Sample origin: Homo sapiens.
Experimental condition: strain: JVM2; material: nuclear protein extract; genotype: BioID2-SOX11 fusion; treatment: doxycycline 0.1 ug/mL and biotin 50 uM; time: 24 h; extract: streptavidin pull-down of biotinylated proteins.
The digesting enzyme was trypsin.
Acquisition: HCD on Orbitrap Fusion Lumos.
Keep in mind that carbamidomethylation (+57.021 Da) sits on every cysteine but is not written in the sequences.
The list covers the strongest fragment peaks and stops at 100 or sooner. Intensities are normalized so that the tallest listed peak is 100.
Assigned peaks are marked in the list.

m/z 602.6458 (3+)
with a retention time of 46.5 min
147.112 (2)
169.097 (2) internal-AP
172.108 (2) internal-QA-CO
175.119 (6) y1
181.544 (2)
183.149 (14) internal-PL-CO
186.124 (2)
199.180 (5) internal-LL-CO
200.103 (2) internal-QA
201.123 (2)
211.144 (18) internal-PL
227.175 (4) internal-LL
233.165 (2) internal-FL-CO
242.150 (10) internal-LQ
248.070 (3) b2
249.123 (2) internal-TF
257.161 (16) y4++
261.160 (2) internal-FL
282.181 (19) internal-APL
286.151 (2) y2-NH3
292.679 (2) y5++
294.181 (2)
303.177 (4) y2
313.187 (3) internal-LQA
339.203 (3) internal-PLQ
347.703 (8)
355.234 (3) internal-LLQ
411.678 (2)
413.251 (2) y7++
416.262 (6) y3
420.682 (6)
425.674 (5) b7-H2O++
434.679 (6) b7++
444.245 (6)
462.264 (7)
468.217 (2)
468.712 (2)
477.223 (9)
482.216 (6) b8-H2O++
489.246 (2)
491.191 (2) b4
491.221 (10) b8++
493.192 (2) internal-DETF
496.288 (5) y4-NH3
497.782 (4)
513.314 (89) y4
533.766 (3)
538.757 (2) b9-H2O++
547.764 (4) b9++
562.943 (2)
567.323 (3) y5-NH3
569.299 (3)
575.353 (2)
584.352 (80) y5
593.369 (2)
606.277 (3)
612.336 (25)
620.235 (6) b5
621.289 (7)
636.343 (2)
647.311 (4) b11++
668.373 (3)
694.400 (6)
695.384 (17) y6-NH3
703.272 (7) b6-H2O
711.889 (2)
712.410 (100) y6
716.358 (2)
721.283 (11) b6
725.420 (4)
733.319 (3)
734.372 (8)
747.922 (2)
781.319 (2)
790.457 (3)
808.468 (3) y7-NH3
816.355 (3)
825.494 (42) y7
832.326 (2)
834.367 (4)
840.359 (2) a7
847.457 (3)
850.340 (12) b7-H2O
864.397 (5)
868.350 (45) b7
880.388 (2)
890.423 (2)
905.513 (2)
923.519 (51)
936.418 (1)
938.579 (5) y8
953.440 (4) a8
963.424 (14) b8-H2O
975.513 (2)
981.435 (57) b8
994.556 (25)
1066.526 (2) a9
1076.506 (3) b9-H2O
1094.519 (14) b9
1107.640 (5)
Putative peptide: SCKDETFLLQAPLQR [firm, 99%]
Theoretical neutral mass: 1804.9142 Da; From protein: Transcription initiation factor TFIID subunit 4 (TAF4, O00268); Location: 866-880; Precursor neutral mass: 1804.916 Da; Residues whose order the peaks leave open: S1-C2, K3-D4